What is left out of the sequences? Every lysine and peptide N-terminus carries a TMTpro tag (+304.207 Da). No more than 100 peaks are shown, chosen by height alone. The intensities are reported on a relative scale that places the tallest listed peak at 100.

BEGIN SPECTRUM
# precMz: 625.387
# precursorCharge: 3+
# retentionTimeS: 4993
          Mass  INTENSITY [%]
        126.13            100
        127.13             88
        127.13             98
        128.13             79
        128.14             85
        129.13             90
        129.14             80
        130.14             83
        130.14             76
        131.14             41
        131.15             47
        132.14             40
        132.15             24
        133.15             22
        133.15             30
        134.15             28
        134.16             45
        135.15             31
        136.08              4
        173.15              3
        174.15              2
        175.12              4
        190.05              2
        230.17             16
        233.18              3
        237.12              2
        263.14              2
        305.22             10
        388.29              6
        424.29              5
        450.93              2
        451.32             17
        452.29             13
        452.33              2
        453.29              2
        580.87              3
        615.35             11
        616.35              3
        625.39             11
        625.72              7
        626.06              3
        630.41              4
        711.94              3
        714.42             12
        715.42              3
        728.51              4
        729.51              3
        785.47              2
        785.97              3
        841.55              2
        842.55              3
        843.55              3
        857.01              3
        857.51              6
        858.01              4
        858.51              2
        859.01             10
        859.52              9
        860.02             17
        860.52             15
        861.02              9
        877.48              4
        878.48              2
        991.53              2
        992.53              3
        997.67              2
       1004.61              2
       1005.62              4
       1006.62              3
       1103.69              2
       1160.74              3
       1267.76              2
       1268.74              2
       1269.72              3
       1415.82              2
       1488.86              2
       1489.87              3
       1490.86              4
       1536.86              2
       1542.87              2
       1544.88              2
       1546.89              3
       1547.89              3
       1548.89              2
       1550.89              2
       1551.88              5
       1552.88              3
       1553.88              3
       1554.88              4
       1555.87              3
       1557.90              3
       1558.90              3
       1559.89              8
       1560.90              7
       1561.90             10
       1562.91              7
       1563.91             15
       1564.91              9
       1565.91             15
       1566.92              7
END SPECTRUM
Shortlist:
1. FYVYNKK 99%
Backbone bonds with an ion: 6 of 6 | Protein match: Serine beta-lactamase-like protein LACTB, mitochondrial (Lactb, Q9EP89) | Taxon: Mus musculus | Measured neutral mass: 1873.139 Da
Assigned peaks: [(126.13, "reporter ion"), (127.13, "reporter ion"), (127.13, "reporter ion"), (128.13, "reporter ion"), (128.14, "reporter ion"), (129.13, "reporter ion"), (129.14, "reporter ion"), (130.14, "reporter ion"), (130.14, "reporter ion"), (131.14, "reporter ion"), (131.15, "reporter ion"), (132.14, "reporter ion"), (132.15, "reporter ion"), (133.15, "reporter ion"), (133.15, "reporter ion"), (134.15, "reporter ion"), (134.16, "reporter ion"), (135.15, "reporter ion"), (136.08, "immonium Y"), (305.22, "whole tag"), (424.29, "a1"), (451.32, "y1"), (452.29, "b1"), (452.33, "y1 isotope"), (453.29, "b1 isotope"), (580.87, "y4++"), (615.35, "b2"), (616.35, "b2 isotope"), (625.39, "parent+++"), (625.72, "parent+++ isotope"), (626.06, "parent+++ 2nd isotope"), (630.41, "y5++"), (711.94, "y6++"), (714.42, "b3"), (715.42, "b3 isotope"), (877.48, "b4"), (878.48, "b4 isotope"), (991.53, "b5"), (992.53, "b5 isotope"), (997.67, "y3"), (1160.74, "y4")]

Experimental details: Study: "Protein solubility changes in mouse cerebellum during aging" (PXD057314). The biological material was derived from Mus musculus. The sample: run type: fraction series; material: cerebellum; fraction: 54. Protein cleavage by trypsin. Instrument: Orbitrap Exploris 480, HCD.